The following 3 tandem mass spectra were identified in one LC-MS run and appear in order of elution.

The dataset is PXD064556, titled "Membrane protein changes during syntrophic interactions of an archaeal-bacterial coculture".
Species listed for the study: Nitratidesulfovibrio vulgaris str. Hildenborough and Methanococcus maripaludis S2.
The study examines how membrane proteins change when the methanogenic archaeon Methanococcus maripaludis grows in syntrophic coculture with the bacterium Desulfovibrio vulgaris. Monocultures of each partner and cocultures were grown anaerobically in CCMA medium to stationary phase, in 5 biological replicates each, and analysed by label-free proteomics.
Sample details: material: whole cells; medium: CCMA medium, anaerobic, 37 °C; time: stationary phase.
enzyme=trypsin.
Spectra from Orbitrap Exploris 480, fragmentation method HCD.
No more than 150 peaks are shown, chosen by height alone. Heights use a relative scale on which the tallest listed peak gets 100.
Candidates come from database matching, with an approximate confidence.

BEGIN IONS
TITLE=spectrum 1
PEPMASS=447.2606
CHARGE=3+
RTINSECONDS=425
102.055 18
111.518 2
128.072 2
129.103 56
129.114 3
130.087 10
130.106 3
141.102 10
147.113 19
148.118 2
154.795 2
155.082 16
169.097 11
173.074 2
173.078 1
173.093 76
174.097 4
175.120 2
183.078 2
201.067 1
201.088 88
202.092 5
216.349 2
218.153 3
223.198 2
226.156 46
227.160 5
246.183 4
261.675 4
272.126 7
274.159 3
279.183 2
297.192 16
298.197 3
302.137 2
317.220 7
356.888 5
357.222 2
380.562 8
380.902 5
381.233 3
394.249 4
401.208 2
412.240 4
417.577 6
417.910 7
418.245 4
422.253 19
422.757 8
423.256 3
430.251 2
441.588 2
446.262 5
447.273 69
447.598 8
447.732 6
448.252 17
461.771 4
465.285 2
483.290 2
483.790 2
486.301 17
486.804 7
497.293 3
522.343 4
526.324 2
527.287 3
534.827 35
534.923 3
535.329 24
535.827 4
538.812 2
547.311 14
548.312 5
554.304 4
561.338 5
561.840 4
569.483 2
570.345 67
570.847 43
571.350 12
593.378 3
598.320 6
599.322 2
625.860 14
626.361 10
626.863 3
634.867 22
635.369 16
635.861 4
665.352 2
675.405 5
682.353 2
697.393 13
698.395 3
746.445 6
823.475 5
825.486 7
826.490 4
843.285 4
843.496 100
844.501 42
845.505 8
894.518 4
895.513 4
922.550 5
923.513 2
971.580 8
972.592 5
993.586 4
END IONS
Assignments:
y1 +K: 147.113
y2 +V: 246.183
y3 +A: 317.220
y5 +TE: 547.311
y5(2+): 274.159
y6 +K: 675.405
y7 +A: 746.445
y8 +P: 843.496
y8(2+): 422.253
y9(2+) +K: 486.301
y10(2+) +P: 534.827
y10(3+): 356.888
y11(2+) +A: 570.345
y12(2+) +E: 634.867
b2 +AE: 201.088
b3 +A: 272.126
y1-H2O: 129.103
y1-NH3: 130.087
y8-H2O: 825.486
y11-H2O(2+): 561.338
y12-H2O(2+): 625.860
b2-H2O: 183.078
a2: 173.093
precursor-NH3(3+): 441.588
int. AP-CO: 141.102
int. AP: 169.097
int. PK: 226.156
int. APK: 297.192
int. TEA: 302.137
int. APKP: 394.249
int. PKPAK: 522.343
int. PAKTE: 527.287
int. PAKTEA: 598.320
Imm-E: 102.055
y1-H2O 13C: 130.106
y1 13C: 148.118
a2 13C: 174.097
b2 13C: 202.092
int. PK 13C: 227.160
int. APK 13C: 298.197
y10(3+) 13C: 357.222
y8(2+) 13C: 422.757
y8(2+) 13C2: 423.256
y9(2+) 13C: 486.804
y10(2+) 13C: 535.329
y10(2+) 13C2: 535.827
y5 13C: 548.312
y11-H2O(2+) 13C: 561.840
y11(2+) 13C: 570.847
y11(2+) 13C2: 571.350
int. PAKTEA 13C: 599.322
y12-H2O(2+) 13C: 626.361
y12-H2O(2+) 13C2: 626.863
y12(2+) 13C: 635.369
y8-H2O 13C: 826.490
y8 13C: 844.501
y8 13C2: 845.505
Top candidate: AEAPKPAKTEAVK (high)
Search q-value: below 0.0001
Observed mass: 1338.760 Da
Residues the ladder does not order: T9-E10

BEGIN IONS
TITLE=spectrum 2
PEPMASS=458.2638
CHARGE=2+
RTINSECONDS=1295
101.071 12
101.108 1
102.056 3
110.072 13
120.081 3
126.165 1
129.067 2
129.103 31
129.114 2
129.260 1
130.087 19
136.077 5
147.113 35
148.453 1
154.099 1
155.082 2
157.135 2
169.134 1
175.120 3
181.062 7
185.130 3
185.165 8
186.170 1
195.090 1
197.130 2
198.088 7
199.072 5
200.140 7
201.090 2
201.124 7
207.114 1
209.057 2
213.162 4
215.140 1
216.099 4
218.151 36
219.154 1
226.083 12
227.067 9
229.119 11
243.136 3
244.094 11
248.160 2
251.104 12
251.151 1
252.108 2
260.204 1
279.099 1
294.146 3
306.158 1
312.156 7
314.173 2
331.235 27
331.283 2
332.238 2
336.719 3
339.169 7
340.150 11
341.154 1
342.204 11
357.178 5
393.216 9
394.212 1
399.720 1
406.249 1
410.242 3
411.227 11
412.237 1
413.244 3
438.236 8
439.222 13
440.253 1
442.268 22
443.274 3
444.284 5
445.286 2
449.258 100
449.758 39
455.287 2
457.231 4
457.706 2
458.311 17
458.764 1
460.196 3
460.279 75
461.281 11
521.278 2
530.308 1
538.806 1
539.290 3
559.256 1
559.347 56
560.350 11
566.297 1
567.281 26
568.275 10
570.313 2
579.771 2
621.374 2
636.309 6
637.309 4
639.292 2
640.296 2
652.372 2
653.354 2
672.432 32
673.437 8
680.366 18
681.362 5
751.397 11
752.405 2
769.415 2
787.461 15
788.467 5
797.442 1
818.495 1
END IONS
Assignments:
y1 +K: 147.113
y2 +A: 218.151
y3 +L: 331.235
y4 +E: 460.279
y5 +V: 559.347
y6 +L: 672.432
y6(2+): 336.719
y7 +D: 787.461
b2 +QD: 244.094
b3 +L: 357.178
b7: 769.415
y1-H2O: 129.103
y1-NH3: 130.087
y2-H2O: 200.140
y2-NH3: 201.124
y4-H2O: 442.268
b2-H2O: 226.083
b2-NH3: 227.067
b3-H2O: 339.169
b3-NH3: 340.150
b4-H2O: 438.236
b4-NH3: 439.222
b5-H2O: 567.281
b6-H2O: 680.366
b7-H2O: 751.397
a1: 101.071
a2: 216.099
precursor-H2O(2+): 449.258
int. LA-CO: 157.135
int. LA: 185.130
int. LV-CO: 185.165
int. LV: 213.162
int. DL: 229.119
int. ELA: 314.173
int. VELA: 413.244
int. DLVE: 457.231
Imm-K: 101.108
Imm-E: 102.056
int. LV-CO 13C: 186.170
y2 13C: 219.154
y3 13C: 332.238
b3-NH3 13C: 341.154
y4-H2O 13C: 443.274
precursor-H2O(2+) 13C: 449.758
y4 13C: 461.281
y5 13C: 560.350
y6 13C: 673.437
b7-H2O 13C: 752.405
y7 13C: 788.467
Top candidate: QDLVELAK (high)
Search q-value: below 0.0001
Observed mass: 914.513 Da
Residues the ladder does not order: none
Further peaks fit a co-eluting peptide: IEVIDYDDMKK/3 at m/z 456.90, with b2 243.136, b3 342.204, y3 406.249, b4 455.287, y4 521.278, b5 570.313, y5 636.309

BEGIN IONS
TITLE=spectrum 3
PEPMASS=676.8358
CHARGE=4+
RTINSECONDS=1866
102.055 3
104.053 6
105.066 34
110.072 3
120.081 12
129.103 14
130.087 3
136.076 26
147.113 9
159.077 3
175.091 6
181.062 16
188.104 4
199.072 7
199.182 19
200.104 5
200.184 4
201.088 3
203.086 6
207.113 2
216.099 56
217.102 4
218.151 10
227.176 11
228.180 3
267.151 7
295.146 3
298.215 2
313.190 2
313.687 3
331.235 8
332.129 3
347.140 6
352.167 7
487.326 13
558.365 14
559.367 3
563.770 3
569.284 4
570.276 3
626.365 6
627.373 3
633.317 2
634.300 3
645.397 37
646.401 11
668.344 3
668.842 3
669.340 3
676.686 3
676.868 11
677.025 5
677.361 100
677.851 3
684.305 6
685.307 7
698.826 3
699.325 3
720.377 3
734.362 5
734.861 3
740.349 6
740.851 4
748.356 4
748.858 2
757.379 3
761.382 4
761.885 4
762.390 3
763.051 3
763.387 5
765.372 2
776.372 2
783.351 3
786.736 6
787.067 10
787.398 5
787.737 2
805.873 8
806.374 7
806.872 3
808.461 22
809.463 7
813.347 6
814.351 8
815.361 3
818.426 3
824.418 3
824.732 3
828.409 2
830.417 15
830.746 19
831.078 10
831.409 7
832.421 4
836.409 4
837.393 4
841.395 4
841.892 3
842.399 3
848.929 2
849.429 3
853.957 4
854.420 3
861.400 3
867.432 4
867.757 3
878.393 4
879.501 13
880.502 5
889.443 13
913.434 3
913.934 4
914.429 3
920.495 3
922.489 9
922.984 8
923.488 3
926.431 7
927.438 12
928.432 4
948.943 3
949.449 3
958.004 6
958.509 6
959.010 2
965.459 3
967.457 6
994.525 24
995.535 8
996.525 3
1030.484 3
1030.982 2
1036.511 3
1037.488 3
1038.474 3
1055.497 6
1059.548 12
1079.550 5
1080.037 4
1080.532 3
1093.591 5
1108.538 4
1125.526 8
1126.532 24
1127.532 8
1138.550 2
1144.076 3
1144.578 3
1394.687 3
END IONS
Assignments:
y1 +K: 147.113
y2 +A: 218.151
y3 +L: 331.235
y5 +GV: 487.326
y6 +A: 558.365
y7 +S: 645.397
y8 +Y: 808.461
y9 +A: 879.501
y10 +D: 994.525
y11 +V: 1093.591
y14 +GDE: 1394.687
y17(2+) +ALK: 853.957
y18(2+) +H: 922.489
y19(2+) +A: 958.004
y21(2+) +GW: 1079.550
y22(2+) +E: 1144.076
y22(3+): 763.051
y23(3+) +A: 786.736
y24(3+) +M: 830.417
b2 +SQ: 216.099
b3 +M: 347.140
b18(2+): 948.943
y1-H2O: 129.103
y1-NH3: 130.087
b2-NH3: 199.072
a2: 188.104
int. SA: 159.077
int. MA-CO: 175.091
int. AE: 201.088
int. MA: 203.086
int. MAE: 332.129
Imm-E: 102.055
Imm-M: 104.053
Imm-H: 110.072
Imm-Y: 136.076
b2 13C: 217.102
y6 13C: 559.367
y7 13C: 646.401
y22(3+) 13C: 763.387
y23(3+) 13C: 787.067
y23(3+) 13C2: 787.398
y23(3+) 13C3: 787.737
y8 13C: 809.463
y24(3+) 13C: 830.746
y24(3+) 13C2: 831.078
y24(3+) 13C3: 831.409
y9 13C: 880.502
y18(2+) 13C: 922.984
y18(2+) 13C2: 923.488
b18(2+) 13C: 949.449
y19(2+) 13C: 958.509
y19(2+) 13C2: 959.010
y10 13C: 995.535
y22(2+) 13C: 1144.578
Top candidate: SQMAEGWAHALKGDEVDAYSAGVLAK (high)
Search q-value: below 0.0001
Observed mass: 2703.314 Da
Residues the ladder does not order: S1-Q2, G6-W7, A10-K12, G13-E15, G22-V23